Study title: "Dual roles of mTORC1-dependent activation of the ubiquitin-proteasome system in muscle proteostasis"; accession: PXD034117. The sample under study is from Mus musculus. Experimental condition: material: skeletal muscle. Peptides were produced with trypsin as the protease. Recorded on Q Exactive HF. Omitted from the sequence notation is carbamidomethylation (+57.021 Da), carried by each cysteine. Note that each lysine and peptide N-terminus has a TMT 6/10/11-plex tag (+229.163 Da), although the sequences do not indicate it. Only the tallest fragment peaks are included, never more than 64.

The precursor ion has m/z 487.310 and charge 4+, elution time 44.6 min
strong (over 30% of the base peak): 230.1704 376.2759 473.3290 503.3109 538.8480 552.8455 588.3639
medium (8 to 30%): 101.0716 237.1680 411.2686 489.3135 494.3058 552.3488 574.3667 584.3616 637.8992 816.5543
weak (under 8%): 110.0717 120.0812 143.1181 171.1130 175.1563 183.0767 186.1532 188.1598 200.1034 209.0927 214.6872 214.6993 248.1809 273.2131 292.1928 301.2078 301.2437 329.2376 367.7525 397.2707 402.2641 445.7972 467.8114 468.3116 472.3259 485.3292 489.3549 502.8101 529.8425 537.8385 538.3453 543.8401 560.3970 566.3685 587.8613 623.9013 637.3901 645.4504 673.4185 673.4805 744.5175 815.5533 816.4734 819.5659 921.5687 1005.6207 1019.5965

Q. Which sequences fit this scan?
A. FKSPSVAVAQPK, almost certain, 99%

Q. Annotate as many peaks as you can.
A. 101.0716 -> imm. Q, 120.0812 -> imm. F, 143.1181 -> VA-CO internal, 171.1130 -> VA internal, 200.1034 -> AQ internal, 230.1704 -> tag ion, 237.1680 -> y2++, 367.7525 -> b2++, 376.2759 -> y1+, 402.2641 -> b3-H2O++, 411.2686 -> b3++, 473.3290 -> y2+, 494.3058 -> b5-H2O++, 503.3109 -> b5++, 543.8401 -> b6-H2O++, 552.8455 -> b6++, 584.3616 -> y3-NH3+, 588.3639 -> b7++, 637.8992 -> b8++, 673.4185 -> b9++, 1005.6207 -> b5+

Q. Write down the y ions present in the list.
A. y1 and y2.

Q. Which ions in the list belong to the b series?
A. b2, b3, b5, b6, b7, b8 and b9.